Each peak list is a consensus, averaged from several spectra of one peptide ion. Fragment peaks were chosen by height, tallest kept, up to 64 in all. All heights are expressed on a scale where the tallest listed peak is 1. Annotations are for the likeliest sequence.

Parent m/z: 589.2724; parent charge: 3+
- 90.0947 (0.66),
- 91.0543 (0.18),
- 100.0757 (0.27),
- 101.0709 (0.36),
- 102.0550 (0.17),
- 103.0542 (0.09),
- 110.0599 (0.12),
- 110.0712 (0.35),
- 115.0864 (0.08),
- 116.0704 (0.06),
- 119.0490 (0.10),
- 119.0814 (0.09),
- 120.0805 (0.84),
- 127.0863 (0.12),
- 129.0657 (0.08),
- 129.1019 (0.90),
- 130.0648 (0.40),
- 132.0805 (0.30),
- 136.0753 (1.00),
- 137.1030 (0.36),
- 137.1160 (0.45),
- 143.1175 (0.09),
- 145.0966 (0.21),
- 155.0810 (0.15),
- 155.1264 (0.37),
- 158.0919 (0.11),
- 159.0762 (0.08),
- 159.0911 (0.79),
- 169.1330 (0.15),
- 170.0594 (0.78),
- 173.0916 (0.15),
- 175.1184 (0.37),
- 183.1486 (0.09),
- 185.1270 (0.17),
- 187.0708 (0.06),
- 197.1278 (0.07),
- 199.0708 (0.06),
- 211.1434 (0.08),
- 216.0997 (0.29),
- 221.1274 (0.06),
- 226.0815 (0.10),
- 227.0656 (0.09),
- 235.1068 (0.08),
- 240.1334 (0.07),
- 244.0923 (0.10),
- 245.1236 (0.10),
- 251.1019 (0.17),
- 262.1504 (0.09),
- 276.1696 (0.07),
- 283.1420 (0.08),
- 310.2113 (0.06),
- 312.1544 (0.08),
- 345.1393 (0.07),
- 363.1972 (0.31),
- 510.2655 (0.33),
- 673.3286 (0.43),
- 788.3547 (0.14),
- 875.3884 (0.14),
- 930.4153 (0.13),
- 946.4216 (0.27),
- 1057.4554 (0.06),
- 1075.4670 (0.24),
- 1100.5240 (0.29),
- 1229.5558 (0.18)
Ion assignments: 101.0709 imm Q | 102.0550 imm E | 120.0805 imm F | 136.0753 imm Y | 145.0966 a2 | 155.0810 b2-H2O | 158.0919 y1-NH3 | 173.0916 b2 | 175.1184 y1 | 245.1236 y2-NH3 | 262.1504 y2 | 283.1420 b3-H2O | 345.1393 int. TQD | 363.1972 y3 | 510.2655 y4 | 673.3286 y5 | 788.3547 y6 | 875.3884 y7 | 946.4216 y8 | 1057.4554 y9-H2O | 1075.4670 y9
Possible peptides:
1. ATQDFKEASDYFTSR: 0.99
PTMs: none; Intensity explained: 38%; Order taken from the database: A1-T2, Q3-K6

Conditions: The sample under study is from Escherichia coli. Fragmentation was done with HCD.